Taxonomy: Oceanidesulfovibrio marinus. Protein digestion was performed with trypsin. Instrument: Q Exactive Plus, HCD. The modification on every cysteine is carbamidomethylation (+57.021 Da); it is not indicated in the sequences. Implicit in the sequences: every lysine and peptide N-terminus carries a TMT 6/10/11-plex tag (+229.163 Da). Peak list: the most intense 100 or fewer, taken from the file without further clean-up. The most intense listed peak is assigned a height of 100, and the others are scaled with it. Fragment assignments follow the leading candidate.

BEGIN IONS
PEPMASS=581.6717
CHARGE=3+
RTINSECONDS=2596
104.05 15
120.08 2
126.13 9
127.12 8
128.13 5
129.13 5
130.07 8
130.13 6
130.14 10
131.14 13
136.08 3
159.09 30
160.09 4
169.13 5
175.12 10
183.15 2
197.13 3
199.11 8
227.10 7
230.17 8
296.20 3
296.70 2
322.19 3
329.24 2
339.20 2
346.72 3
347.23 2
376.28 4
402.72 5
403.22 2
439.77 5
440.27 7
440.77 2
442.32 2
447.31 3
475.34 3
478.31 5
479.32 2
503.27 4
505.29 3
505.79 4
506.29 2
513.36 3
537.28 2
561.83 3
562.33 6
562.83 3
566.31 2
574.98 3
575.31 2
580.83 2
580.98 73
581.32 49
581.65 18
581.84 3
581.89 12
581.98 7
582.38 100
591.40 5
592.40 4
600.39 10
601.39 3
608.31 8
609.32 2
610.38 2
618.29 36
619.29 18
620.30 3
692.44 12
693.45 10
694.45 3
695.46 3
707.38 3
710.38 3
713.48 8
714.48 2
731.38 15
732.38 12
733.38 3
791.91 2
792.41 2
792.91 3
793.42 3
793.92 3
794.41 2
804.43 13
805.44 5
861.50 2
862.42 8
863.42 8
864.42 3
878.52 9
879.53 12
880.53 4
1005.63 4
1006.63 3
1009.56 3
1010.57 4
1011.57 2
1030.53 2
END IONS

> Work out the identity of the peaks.
mz,ion
175.12,y1
537.28,y4
608.31,y5
707.38,y6
804.43,y7
402.72,y7 2+
1030.53,y9
329.24,b1
442.32,b2
513.36,b3
600.39,b4
713.48,b5
695.46,b5-H2O
136.08,Y immonium
230.17,intact tag
126.13,reporter
127.12,reporter
128.13,reporter
129.13,reporter
130.13,reporter
130.14,reporter
131.14,reporter
403.22,y7 2+ iso1
601.39,b4 iso1
609.32,y5 iso1
714.48,b5 iso1
805.44,y7 iso1

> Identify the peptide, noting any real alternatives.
{"VIASLPEPVAAQYR": 0.99}